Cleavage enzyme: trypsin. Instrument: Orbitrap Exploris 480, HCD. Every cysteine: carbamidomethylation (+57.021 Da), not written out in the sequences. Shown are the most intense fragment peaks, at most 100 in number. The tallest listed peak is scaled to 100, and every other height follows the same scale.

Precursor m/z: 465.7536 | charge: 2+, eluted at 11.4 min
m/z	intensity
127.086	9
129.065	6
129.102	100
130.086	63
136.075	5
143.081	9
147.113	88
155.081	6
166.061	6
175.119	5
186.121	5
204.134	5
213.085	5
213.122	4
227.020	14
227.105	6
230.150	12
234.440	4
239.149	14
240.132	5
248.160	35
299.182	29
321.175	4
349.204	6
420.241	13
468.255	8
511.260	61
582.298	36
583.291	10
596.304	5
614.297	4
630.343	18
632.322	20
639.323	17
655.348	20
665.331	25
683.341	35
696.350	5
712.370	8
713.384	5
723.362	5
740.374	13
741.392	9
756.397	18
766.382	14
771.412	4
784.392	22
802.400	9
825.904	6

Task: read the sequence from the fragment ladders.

Precursor m/z 465.7536, charge 2+, neutral mass 929.493 Da.

From the C-terminus, the y series, with water plus one proton (19.018) as its origin:
y1 147.113: +128.095 = K
y2 248.160: +101.047 = T
y3 349.204: +101.044 = T
y4 420.241: +71.037 = A
y6 632.322: +212.081 = a gap, perhaps D + P
Gap between the last y ion and the whole peptide (MH+): 298.18 = a gap of unknown composition

From the N-terminus, the b series, with one proton (1.007) as its origin:
b? 143.081: +142.074 = possibly A + A
b? 299.182: +156.101 = R
b? 511.260: +212.078 = a gap, perhaps D + P
b? 582.298: +71.038 = A
b? 683.341: +101.043 = T
b? 784.392: +101.051 = T
Step from the last b ion to MH+ less water: 128.10 = K

From these steps alone: [gap 142.074]R[gap 212.078]ATTK.

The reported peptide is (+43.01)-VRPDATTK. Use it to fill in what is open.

142.074 Da is (+43.01)-V, whose residues add up to 142.074.
212.078 Da is PD, whose residues add up to 212.080.
Peptide mass: 929.493 Da (calculated).

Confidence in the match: 0.90
Assigned peaks: 129.102 y1-H2O; 147.113 y1; 130.086 y1-NH3; 511.260 b4; 582.298 b5; 683.341 b6; 248.160 y2; 299.182 b2; 665.331 b6-H2O; 784.392 b7; 655.348 a6; 632.322 y6; 756.397 a7; 766.382 b7-H2O; 420.241 y4; 230.150 y2-H2O; 143.081 b1; 349.204 y3; 213.085 internal-PD